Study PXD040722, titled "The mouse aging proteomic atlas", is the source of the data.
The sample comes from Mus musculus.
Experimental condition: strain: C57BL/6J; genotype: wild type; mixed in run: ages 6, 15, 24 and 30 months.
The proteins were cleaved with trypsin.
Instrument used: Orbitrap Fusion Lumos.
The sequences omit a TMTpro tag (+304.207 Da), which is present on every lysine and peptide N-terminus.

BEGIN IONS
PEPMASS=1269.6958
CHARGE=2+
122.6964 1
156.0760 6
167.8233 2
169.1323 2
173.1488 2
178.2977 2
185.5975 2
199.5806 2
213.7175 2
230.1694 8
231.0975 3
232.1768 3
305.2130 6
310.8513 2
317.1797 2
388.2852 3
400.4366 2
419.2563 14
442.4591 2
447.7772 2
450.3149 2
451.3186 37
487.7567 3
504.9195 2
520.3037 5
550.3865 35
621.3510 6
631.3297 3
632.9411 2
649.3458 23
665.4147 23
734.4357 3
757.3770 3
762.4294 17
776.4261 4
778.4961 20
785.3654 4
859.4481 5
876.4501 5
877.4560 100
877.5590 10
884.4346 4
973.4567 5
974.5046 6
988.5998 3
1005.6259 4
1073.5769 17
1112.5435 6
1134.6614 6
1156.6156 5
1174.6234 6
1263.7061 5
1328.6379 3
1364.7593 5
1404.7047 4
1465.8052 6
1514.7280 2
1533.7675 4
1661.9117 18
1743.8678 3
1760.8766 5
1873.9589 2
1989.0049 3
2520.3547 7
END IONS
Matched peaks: b5 877.4560, y1 451.3186, y2 550.3865, b3 649.3458, y3 665.4147, y4 778.4961, y12 1661.9117, b7 1073.5769, b4 762.4294, b1 419.2563, y5 877.5590, y10 1465.8052, cleaved tag 305.2130, b8 1174.6234, y7 1134.6614, a3 621.3510, b6 974.5046, y8 1263.7061, y9 1364.7593, b13 1760.8766, b5-H2O 859.4481, b2 520.3037, b8-H2O 1156.6156, b11 1533.7675, y6 1005.6259, b10 1404.7047, a4 734.4357, b13-NH3 1743.8678, b15 1989.0049, b3-H2O 631.3297, int. TE 231.0975, y6-NH3 988.5998, b14 1873.9589
Likeliest peptide: NTELDPVTTEEQVLDVK
How sure: very strong
Could also be: none close
Mods: only the fixed ones | Elemental formula: C98[13C]14H186N22[15N]4O39 | Calculated mass: 2537.3722 Da | Error: +1.9 ppm | Share of listed intensity explained: 81% | Protein: Mitofusin-2 (Mfn2, Q80U63) | Protein's organism: Mus musculus | Observed mass: 2537.377 Da